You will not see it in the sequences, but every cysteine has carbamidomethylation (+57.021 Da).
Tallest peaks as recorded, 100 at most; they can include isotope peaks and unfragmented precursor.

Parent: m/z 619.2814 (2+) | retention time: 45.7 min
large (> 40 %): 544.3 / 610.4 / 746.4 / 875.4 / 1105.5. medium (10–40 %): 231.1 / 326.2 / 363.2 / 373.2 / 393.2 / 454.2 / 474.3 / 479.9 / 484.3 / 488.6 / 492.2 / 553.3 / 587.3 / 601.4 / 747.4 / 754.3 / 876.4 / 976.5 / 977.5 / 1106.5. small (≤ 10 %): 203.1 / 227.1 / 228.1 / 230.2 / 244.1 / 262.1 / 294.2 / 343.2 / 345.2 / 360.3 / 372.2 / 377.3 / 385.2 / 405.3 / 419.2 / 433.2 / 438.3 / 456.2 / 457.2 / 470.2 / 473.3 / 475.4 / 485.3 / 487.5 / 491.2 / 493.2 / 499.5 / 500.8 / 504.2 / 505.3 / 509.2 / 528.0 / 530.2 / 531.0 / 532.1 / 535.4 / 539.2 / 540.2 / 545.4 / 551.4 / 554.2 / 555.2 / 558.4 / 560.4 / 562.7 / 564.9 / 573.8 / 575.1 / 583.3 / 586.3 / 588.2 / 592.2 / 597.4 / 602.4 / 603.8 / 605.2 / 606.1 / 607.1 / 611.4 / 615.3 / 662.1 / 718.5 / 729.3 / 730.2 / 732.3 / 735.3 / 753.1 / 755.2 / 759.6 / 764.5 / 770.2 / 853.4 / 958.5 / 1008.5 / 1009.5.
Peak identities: 262.1 y2 +EN, 363.2 y3 +T, 492.2 y4 +E, 754.3 y6 +MM, 853.4 y7 +V, 385.2 b3 +RLD, 484.3 b4 +V, 615.3 b5 +M, 746.4 b6 +M, 875.4 b7 +E, 976.5 b8 +T, 1105.5 b9 +E, 553.3 b9²⁺, 244.1 y2-H2O, 345.2 y3-H2O, 474.3 y4-H2O, 597.4 b5-H2O, 729.3 b6-NH3, 958.5 b8-H2O, 587.3 a5, 610.4 parent-H2O²⁺, 475.4 y4-H2O iso1, 485.3 b4 iso1, 493.2 y4 iso1, 747.4 b6 iso1, 755.2 y6 iso1, 876.4 b7 iso1, 977.5 b8 iso1, 1106.5 b9 iso1
Likeliest peptide: RLDVMMETEN 99%
PTMs: none
Calculated monoisotopic mass: 1236.5479 Da
Precursor error: +0.3 ppm
Intensity explained: 59%
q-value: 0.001
Measured neutral mass: 1236.548 Da
Cleavage: one end was not made by the enzyme
Order not fixed by the main ion series: R1-D3

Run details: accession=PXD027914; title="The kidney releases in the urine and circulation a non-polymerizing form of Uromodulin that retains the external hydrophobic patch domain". Organism: Homo sapiens. Proteolytic enzyme: chymotrypsin. Spectra were acquired by CID fragmentation. Fragment tolerance: 0.5 m/z.